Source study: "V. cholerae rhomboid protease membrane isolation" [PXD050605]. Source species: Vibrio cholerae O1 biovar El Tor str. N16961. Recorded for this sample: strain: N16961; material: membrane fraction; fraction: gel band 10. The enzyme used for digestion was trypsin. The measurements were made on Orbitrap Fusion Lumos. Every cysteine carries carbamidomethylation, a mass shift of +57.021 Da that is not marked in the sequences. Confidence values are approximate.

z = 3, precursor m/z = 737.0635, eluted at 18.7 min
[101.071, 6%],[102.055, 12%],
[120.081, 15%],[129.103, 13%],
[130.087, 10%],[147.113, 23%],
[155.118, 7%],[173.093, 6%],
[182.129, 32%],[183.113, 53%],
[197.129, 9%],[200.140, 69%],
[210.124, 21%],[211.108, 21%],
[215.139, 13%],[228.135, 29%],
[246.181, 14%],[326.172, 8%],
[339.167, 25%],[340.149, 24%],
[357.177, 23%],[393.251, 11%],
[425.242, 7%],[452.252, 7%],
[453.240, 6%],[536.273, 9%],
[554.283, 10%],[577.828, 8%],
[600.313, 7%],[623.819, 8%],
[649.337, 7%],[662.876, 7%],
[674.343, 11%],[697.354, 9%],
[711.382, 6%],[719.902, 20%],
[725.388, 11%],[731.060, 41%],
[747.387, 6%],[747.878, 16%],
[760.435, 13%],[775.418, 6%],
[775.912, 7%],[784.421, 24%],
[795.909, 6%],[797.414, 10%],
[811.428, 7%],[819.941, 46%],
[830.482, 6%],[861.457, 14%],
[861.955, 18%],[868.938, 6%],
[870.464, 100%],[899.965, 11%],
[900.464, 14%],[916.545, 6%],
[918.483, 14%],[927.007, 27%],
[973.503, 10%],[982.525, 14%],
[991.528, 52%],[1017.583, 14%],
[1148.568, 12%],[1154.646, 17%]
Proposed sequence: QVEITAENGLHTRPAAQFVK (prob. 99%)
Modifications: none
Molecular formula: C97H157N29O30
Precursor mass error: +1.6 ppm
Explained intensity: 78%
Bond coverage: 14 of 19
Protein's organism: Vibrio cholerae
Measured neutral mass: 2208.169 Da
Order not shown by the fragments: Q1-V2, G9-L10, P14-Q17
Peak identities:
[101.071, 6%] "a1+",[102.055, 12%] "imm E",
[120.081, 15%] "imm F",[129.103, 13%] "y1-H2O+",
[130.087, 10%] "y1-NH3+",[147.113, 23%] "y1+",
[155.118, 7%] "none",[173.093, 6%] "TA internal",
[182.129, 32%] "none",[183.113, 53%] "none",
[197.129, 9%] "y3++",[200.140, 69%] "a2+",
[210.124, 21%] "b2-H2O+",[211.108, 21%] "b2-NH3+",
[215.139, 13%] "IT internal",[228.135, 29%] "b2+",
[246.181, 14%] "y2+",[326.172, 8%] "none",
[339.167, 25%] "b3-H2O+",[340.149, 24%] "b3-NH3+",
[357.177, 23%] "b3+",[393.251, 11%] "y3+",
[425.242, 7%] "none",[452.252, 7%] "b4-H2O+",
[453.240, 6%] "b4-NH3+",[536.273, 9%] "none",
[554.283, 10%] "b5-NH3+",[577.828, 8%] "y10++",
[600.313, 7%] "none",[623.819, 8%] "none",
[649.337, 7%] "none",[662.876, 7%] "y12++",
[674.343, 11%] "none",[697.354, 9%] "none",
[711.382, 6%] "y13-NH3++",[719.902, 20%] "y13++",
[725.388, 11%] "none",[731.060, 41%] "prec-H2O+++",
[747.387, 6%] "none",[747.878, 16%] "none",
[760.435, 13%] "y7+",[775.418, 6%] "y14-H2O++",
[775.912, 7%] "y14-NH3++",[784.421, 24%] "y14++",
[795.909, 6%] "none",[797.414, 10%] "none",
[811.428, 7%] "y15-NH3++",[819.941, 46%] "y15++",
[830.482, 6%] "none",[861.457, 14%] "y16-H2O++",
[861.955, 18%] "y16-NH3++",[868.938, 6%] "none",
[870.464, 100%] "y16++",[899.965, 11%] "b17-H2O++",
[900.464, 14%] "b17-NH3++",[916.545, 6%] "y8+",
[918.483, 14%] "none",[927.007, 27%] "y17++",
[973.503, 10%] "b18-H2O++",[982.525, 14%] "y18-H2O++",
[991.528, 52%] "y18++",[1017.583, 14%] "y9+",
[1148.568, 12%] "none",[1154.646, 17%] "y10+"